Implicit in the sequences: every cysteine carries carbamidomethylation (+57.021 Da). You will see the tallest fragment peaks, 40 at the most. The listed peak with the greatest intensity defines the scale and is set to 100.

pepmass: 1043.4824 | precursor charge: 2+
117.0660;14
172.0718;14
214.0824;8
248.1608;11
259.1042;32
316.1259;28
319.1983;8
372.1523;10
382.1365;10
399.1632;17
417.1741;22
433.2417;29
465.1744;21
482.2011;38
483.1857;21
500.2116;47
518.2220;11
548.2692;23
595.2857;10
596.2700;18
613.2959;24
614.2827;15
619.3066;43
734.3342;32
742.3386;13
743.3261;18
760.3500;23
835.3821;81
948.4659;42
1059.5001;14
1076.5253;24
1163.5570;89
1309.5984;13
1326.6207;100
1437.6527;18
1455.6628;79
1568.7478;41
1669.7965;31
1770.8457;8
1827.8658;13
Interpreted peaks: none
Top candidate: no reliable match

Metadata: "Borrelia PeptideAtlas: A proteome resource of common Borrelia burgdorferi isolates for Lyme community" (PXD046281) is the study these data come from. In terms of species, the sample is from Borreliella burgdorferi. Sample conditions: run type: fraction series; strain: B31-5A4; extract: total proteome, high pH reversed-phase fractionation; fraction: fraction 7.